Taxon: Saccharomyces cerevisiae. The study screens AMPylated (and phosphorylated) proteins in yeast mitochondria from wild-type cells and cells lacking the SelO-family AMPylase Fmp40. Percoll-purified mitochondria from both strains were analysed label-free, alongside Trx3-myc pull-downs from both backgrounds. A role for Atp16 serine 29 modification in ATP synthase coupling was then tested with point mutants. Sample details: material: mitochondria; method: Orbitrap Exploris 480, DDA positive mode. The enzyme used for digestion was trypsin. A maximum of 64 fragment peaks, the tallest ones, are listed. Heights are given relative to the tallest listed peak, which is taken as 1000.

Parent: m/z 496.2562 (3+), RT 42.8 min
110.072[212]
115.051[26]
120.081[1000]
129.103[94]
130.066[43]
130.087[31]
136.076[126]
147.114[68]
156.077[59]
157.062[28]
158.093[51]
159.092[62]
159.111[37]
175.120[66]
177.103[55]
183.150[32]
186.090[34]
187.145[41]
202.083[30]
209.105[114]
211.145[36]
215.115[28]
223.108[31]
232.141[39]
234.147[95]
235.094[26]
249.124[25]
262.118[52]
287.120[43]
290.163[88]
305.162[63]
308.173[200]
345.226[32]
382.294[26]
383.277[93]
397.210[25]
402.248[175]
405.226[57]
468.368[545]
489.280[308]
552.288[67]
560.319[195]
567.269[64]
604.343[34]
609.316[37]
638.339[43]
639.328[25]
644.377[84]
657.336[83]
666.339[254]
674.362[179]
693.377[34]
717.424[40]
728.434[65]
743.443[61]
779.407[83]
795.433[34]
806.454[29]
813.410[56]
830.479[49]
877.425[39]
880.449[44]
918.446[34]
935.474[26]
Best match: HAVPFGGFNASGLGR
Confidence in the match: 99%
Chemical formula: C67H99N21O18
Monoisotopic mass: 1485.7477 Da
Matched intensity: 58%
Bonds covered: 13 of 14
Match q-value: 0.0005
Protein match: Potassium-activated aldehyde dehydrogenase, mitochondrial (ALD4, P46367)
Location: 483-497
Protein's organism: Saccharomyces cerevisiae
Fragment assignments: 110.072: imm H; 115.051: int(GG); 120.081: imm F; 158.093: y1-NH3; 175.120: y1; 186.090: int(NA); 209.105: b2; 215.115: y2-NH3; 232.141: y2; 262.118: int(FN); 290.163: b3-H2O; 305.162: b6^2; 308.173: b3; 345.226: y3; 402.248: y4; 405.226: b4; 489.280: y5; 560.319: y6; 609.316: b6; 657.336: y7-NH3; 666.339: b7; 674.362: y7; 813.410: b8; 918.446: y10-NH3; 935.474: y10